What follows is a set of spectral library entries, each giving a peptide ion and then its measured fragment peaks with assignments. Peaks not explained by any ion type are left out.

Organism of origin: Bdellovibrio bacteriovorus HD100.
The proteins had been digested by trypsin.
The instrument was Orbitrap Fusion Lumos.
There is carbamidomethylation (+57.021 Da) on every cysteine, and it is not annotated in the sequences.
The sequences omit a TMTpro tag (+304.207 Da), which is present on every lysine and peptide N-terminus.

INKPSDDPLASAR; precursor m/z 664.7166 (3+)
Mz 305.215 Int 11 (intact tag)
Mz 316.162 Int 2 (y3-NH3)
Mz 333.188 Int 2 (y3)
Mz 387.200 Int 2 (y4-NH3)
Mz 390.303 Int 8 (a1)
Mz 404.225 Int 2 (y4)
Mz 418.299 Int 16 (b1)
Mz 482.825 Int 10 (b3²⁺)
Mz 532.341 Int 4 (b2)
Mz 547.351 Int 6 (NK internal)
Mz 574.868 Int 2 (b5²⁺)
Mz 597.335 Int 3 (y6-NH3)
Mz 614.361 Int 100 (y6)
Mz 632.379 Int 6 (b6²⁺)
Mz 689.895 Int 39 (b7²⁺)
Mz 712.367 Int 2 (y7-NH3)
Mz 729.386 Int 15 (y7)
Mz 730.904 Int 4 (y11²⁺)
Mz 787.927 Int 7 (y12²⁺)
Mz 1028.500 Int 16 (y10)
Probability: 99%

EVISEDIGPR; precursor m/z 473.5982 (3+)
Mz 175.119 Int 5 (y1)
Mz 189.087 Int 7 (SE-CO internal)
Mz 201.123 Int 4 (IS internal)
Mz 217.081 Int 8 (SE internal)
Mz 245.076 Int 2 (ED internal)
Mz 255.145 Int 9 (y2-NH3)
Mz 272.171 Int 5 (y2)
Mz 305.214 Int 3 (intact tag)
Mz 312.167 Int 14 (y3-NH3)
Mz 314.098 Int 1 (SED-H2O internal)
Mz 329.193 Int 32 (y3)
Mz 332.108 Int 8 (SED internal)
Mz 406.262 Int 7 (a1)
Mz 425.251 Int 4 (y4-NH3)
Mz 434.257 Int 82 (b1)
Mz 442.276 Int 50 (y4)
Mz 505.330 Int 16 (a2)
Mz 515.316 Int 1 (b2-H2O)
Mz 533.325 Int 100 (b2)
Mz 540.275 Int 2 (y5-NH3)
Mz 557.303 Int 31 (y5)
Mz 618.414 Int 3 (a3)
Mz 646.409 Int 18 (b3)
Mz 668.336 Int 4 (y6-H2O)
Mz 686.345 Int 15 (y6)
Mz 715.430 Int 7 (b4-H2O)
Mz 733.442 Int 4 (b4)
Mz 755.367 Int 5 (y7-H2O)
Mz 773.377 Int 55 (y7)
Mz 886.461 Int 3 (y8)
Mz 977.512 Int 6 (b6)
Probability: 99%

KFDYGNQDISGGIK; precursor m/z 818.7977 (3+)
Mz 305.214 Int 8 (intact tag)
Mz 358.135 Int 1 (NQD internal)
Mz 369.262 Int 7 (b1²⁺)
Mz 442.798 Int 2 (b2²⁺)
Mz 451.320 Int 44 (y1)
Mz 500.309 Int 50 (b3²⁺)
Mz 564.403 Int 8 (y2)
Mz 581.840 Int 7 (b4²⁺)
Mz 610.352 Int 6 (b5²⁺)
Mz 621.425 Int 14 (y3)
Mz 667.371 Int 13 (b6²⁺)
Mz 678.446 Int 32 (y4)
Mz 731.401 Int 17 (b7²⁺)
Mz 737.516 Int 6 (b1)
Mz 765.478 Int 62 (y5)
Mz 780.401 Int 10 (b8-NH3²⁺)
Mz 788.915 Int 100 (b8²⁺)
Mz 812.794 Int 7 (parent-H2O³⁺)
Mz 813.123 Int 12 (parent-NH3³⁺)
Mz 845.456 Int 18 (b9²⁺)
Mz 878.562 Int 23 (y6)
Mz 888.975 Int 10 (b10²⁺)
Mz 908.482 Int 2 (b11-H2O²⁺)
Mz 917.482 Int 3 (b11²⁺)
Mz 937.485 Int 2 (b12-NH3²⁺)
Mz 945.993 Int 13 (b12²⁺)
Mz 993.589 Int 13 (y7)
Mz 999.611 Int 12 (b3)
Mz 1002.536 Int 5 (b13²⁺)
Mz 1219.695 Int 3 (b5)
Mz 1235.690 Int 3 (y9)
Mz 1292.712 Int 6 (y10)
Mz 1333.738 Int 4 (b6)
Mz 1455.776 Int 13 (y11)
Mz 1570.796 Int 2 (y12)
Mz 1576.819 Int 6 (b8)
Mz 1689.908 Int 3 (b9)
Mz 1717.870 Int 4 (y13)
Probability: 99%

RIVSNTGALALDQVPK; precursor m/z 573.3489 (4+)
Mz 201.123 Int 1 (LD-CO internal)
Mz 229.118 Int 4 (LD internal)
Mz 244.093 Int 5 (DQ internal)
Mz 274.690 Int 30 (y2²⁺)
Mz 300.155 Int 3 (ALD internal)
Mz 305.214 Int 4 (intact tag)
Mz 357.175 Int 2 (LDQ internal)
Mz 451.319 Int 35 (y1)
Mz 516.808 Int 11 (b7²⁺)
Mz 548.372 Int 94 (y2)
Mz 552.327 Int 66 (b8²⁺)
Mz 608.869 Int 79 (b9²⁺)
Mz 644.388 Int 100 (b10²⁺)
Mz 700.929 Int 12 (b11²⁺)
Mz 758.442 Int 49 (b12²⁺)
Mz 813.967 Int 1 (b13-NH3²⁺)
Mz 822.471 Int 12 (b13²⁺)
Mz 1032.609 Int 1 (b7)
Mz 1075.652 Int 2 (a8)
Mz 1103.648 Int 8 (b8)
Mz 1188.732 Int 1 (a9)
Mz 1216.735 Int 2 (b9)
Mz 1259.773 Int 2 (a10)
Mz 1287.770 Int 5 (b10)
Mz 1515.890 Int 4 (b12)
Probability: 99%